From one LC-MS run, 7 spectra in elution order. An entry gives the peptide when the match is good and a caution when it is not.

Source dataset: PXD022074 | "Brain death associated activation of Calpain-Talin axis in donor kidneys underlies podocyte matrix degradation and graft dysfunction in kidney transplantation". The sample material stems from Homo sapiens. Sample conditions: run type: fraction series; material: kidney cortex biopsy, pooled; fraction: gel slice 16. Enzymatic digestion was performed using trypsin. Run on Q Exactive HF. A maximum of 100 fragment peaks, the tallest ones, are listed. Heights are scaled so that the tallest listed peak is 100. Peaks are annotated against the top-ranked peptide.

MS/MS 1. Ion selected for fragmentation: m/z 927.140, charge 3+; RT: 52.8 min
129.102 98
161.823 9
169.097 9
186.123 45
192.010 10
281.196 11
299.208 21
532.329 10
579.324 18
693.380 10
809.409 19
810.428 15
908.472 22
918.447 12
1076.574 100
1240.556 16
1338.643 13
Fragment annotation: 579.324 = y4 | 809.409 = b16^2+
Proposed sequence: KTSLDVSNSAEPGFLAPGARSN[Deamidated]IQYR (confidence 0.40) / KTSLDVSNSAEPGFLAPGARSNIQYR selected as M+1 (confidence 0.15)
Deamidation and a 13C precursor both add about 1 Da.

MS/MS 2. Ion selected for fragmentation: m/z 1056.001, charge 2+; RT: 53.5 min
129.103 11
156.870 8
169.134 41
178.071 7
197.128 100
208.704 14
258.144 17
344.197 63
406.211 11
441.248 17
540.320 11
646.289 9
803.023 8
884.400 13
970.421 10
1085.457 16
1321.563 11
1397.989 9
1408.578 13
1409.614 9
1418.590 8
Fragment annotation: 129.103 = y1-H2O | 169.134 = a2 | 197.128 = b2 | 258.144 = y2-NH3 | 344.197 = b3 | 406.211 = y3 | 441.248 = b4 | 540.320 = b5 | 884.400 = y15^2+ | 970.421 = y8 | 1085.457 = y9 | 1321.563 = y11
Proposed sequence: [Delta:H(2)C(2)]-LGFPVYSHVDYSNEAMQK (confidence 0.40)

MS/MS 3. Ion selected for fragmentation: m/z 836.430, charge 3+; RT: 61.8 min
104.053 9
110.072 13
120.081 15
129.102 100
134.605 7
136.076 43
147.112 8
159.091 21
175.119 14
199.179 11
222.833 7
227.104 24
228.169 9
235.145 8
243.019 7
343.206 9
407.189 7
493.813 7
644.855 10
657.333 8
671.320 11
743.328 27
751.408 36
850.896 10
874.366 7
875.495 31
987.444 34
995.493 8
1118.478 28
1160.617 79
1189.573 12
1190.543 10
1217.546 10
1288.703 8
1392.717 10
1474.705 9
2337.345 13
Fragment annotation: 104.053 = imm(M) | 136.076 = imm(Y) | 175.119 = y1 | 228.169 = internal VK | 343.206 = a3 | 644.855 = y11^2+ | 743.328 = b7 | 751.408 = y13-NH3^2+ | 874.366 = b8 | 875.495 = y7 | 987.444 = b9 | 1118.478 = b10 | 1160.617 = y10 | 1189.573 = a11 | 1217.546 = b11 | 1288.703 = y11
Proposed sequence: DVREGADMLMVKPGMPYLDIVR selected as M+2 (confidence 0.90)
Molecular formula: C109H181N29O32S3; Calculated mass: 2504.2590 Da; Bonds covered: 8 of 21

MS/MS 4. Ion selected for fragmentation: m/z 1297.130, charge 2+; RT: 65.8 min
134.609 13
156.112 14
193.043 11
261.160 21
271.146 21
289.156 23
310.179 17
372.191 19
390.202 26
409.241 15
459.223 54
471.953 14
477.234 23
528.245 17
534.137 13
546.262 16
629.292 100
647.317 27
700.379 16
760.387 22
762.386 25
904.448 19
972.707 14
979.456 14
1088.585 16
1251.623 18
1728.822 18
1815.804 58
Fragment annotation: 261.160 = a2 | 271.146 = b2-H2O | 289.156 = b2 | 310.179 = y2 | 372.191 = b3-H2O | 390.202 = b3 | 409.241 = y3 | 459.223 = b4-H2O | 477.234 = b4 | 546.262 = b5-H2O | 760.387 = b7-H2O | 762.386 = y6 | 904.448 = y8 | 979.456 = b10 | 1088.585 = y10 | 1251.623 = y11 | 1728.822 = y16
Proposed sequence: [Acetyl]-VFTSSTISGGYAEYALAADHTVYK (confidence 0.40)

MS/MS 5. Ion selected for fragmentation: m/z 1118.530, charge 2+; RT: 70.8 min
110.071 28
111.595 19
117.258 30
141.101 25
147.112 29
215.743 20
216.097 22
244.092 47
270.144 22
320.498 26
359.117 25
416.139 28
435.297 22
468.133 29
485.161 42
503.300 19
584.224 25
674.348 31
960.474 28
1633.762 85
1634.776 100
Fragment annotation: 147.112 = y1 | 216.097 = a2 | 244.092 = b2 | 270.144 = internal PAT | 359.117 = b3 | 416.139 = b4 | 485.161 = b5-H2O | 503.300 = y4 | 584.224 = b6-H2O | 960.474 = y7 | 1634.776 = y13
Proposed sequence: NEDGSVPATYQ[Deamidated]IYYMIGWK (confidence 0.55) / NEDGSVPATYQIYYMIGWK selected as M+1 (confidence 0.35)
Deamidation and a 13C precursor both add about 1 Da.

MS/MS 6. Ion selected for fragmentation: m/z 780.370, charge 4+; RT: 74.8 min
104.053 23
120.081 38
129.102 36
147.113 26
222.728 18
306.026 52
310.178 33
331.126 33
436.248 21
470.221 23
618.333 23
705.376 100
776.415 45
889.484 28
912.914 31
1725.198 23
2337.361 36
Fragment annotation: 104.053 = imm(M) | 120.081 = imm(F) | 129.102 = y1-H2O | 147.113 = y1 | 331.126 = b4 | 436.248 = y9-H2O^2+ | 618.333 = y6 | 705.376 = y7 | 776.415 = y8 | 889.484 = y9
Proposed sequence: SGEGISEMWDKMKDFQDLMLASGELTAK selected as M+1 (confidence 0.55)

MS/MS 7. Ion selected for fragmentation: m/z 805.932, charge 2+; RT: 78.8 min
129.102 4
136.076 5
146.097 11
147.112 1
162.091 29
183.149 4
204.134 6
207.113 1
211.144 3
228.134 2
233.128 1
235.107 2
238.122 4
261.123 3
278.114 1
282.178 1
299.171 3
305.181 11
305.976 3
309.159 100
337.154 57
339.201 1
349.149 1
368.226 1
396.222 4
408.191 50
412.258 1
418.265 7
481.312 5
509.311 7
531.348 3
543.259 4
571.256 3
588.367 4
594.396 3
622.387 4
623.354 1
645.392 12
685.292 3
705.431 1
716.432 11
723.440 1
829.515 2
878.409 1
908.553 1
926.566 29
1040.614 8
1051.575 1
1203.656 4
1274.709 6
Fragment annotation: 129.102 = y1-H2O | 136.076 = imm(Y) | 146.097 = a1 | 147.112 = y1 | 183.149 = internal PL-CO | 204.134 = y2 | 207.113 = internal YA-CO | 211.144 = internal PL | 228.134 = internal GGL | 235.107 = internal YA | 278.114 = internal YN | 282.178 = internal PLA | 299.171 = internal LAGG | 305.181 = y3 | 309.159 = a2 | 337.154 = b2 | 339.201 = internal PLAG | 349.149 = internal AYN | 396.222 = internal NPLA | 408.191 = b3 | 418.265 = y4 | 509.311 = internal PLAGGL | 531.348 = y5 | 543.259 = a4 | 571.256 = b4 | 588.367 = y6 | 645.392 = y7 | 685.292 = b5 | 716.432 = y8 | 829.515 = y9 | 878.409 = b7-NH3 | 908.553 = y10-H2O | 926.566 = y10 | 1040.614 = y11 | 1274.709 = y13
Proposed sequence: [Delta:H(2)C(2)]-FYAYNPLAGGLLTGK (confidence 0.90)
Calculated mass: 1609.8504 Da; Bonds covered: 13 of 14